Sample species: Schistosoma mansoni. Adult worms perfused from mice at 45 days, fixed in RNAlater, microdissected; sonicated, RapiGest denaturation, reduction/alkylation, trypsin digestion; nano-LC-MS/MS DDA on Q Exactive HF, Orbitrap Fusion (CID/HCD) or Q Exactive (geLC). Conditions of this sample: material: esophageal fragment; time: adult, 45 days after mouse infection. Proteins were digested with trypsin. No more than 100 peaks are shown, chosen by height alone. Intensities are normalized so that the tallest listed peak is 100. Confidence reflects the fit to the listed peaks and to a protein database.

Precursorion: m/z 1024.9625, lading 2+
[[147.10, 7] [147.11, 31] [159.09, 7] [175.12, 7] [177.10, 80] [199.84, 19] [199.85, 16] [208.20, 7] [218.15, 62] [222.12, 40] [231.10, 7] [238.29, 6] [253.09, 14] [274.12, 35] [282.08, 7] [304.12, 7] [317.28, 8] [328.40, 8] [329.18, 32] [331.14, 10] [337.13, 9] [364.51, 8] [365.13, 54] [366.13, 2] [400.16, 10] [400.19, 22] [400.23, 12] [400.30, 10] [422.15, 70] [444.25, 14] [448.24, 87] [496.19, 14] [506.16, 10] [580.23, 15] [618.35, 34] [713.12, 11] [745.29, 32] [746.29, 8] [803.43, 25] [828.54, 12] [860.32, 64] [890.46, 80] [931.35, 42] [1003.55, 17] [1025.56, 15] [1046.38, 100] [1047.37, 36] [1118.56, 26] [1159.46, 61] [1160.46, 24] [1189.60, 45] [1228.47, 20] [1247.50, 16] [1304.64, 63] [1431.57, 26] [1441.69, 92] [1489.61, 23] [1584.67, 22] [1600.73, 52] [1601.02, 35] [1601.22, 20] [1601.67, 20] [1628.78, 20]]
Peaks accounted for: 147.11 (y1), 218.15 (y2), 448.24 (y4), 618.35 (y6), 803.43 (y8), 890.46 (y9), 1003.55 (y10), 1118.56 (y11), 1189.60 (y12), 1304.64 (y13), 1441.69 (y14), 365.13 (b2), 422.15 (b3), 745.29 (b5), 860.32 (b6), 931.35 (b7), 1046.38 (b8), 1159.46 (b9), 580.23 (b9++), 1431.57 (b12), 329.18 (y3-H2O), 1228.47 (b10-H2O), 177.10 (a1), 337.13 (a2), 231.10 (int(TE)), 253.09 (int(HD)), 496.19 (int(GWHD)), 159.09 (Imm-W), 366.13 (b2 iso1), 746.29 (b5 iso1), 1160.46 (b9 iso1)
Assignment: (+57.02)-FC(+57.02)GWHDADLSGQGITEAK
Probability correct: 85%
Alternative assignments: n/a
Modifications: carbamidomethylation on the N-terminus and carbamidomethylation on C2
Mass error: +2.3 ppm
Backbone bonds with an ion: 13 of 17
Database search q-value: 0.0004
Protein: 2,3-bisphosphoglycerate-dependent phosphoglycerate mutase (Smp_096760, G4VJD5)
Location: 22-39
Observed mass: 2047.910 Da
Stretches of unproven order: F1-C2, G11-Q12, G13-I14, T15-E16